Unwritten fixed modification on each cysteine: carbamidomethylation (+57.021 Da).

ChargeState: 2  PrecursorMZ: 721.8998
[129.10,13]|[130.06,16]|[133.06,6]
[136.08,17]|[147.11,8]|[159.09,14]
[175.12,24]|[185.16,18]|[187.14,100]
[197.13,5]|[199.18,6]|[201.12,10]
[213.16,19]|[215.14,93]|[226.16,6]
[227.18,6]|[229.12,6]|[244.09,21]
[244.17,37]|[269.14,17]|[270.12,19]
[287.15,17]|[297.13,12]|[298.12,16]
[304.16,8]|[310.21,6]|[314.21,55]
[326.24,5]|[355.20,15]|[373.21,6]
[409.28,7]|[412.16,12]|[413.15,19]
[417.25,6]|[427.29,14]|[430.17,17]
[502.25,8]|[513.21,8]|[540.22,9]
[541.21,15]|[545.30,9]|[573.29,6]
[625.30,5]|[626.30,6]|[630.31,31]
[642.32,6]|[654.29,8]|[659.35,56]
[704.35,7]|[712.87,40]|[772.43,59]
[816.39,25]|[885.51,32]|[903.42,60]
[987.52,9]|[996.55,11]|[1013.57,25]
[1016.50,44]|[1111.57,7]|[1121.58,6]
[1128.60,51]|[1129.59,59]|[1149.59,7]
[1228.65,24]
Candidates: {"TIVLLSWGAEEPK": "99%"}
PTMs: none; Intensity explained: 54%; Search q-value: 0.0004; Measured neutral mass: 1441.785 Da; Order taken from the database: T1-I2
Annotation: 187.14: a2; 215.14: b2; 903.42: y8; 1129.59: y10; 314.21: b3; 1016.50: y9; 244.17: y2; 630.31: y6; 816.39: y7; 1228.65: y11; 213.16: internal IV; 185.16: internal IV-28; 355.20: y3-18; 427.29: b4; 159.09: immonium W; 129.10: y1-18; 201.12: internal LS; 502.25: y4; 147.11: y1; 409.28: b4-18; 1111.57: y10-18; 226.16: y2-18; 199.18: internal LL-28; 573.29: y5; 227.18: internal LL; 373.21: y3; 197.13: b2-18; 326.24: internal IVL

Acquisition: Sample conditions: organism: Dichocoenia stokesii; material: coral nubbin (tissue with skeleton). Proteolysis was carried out with trypsin. Spectra were acquired on Orbitrap Fusion Lumos.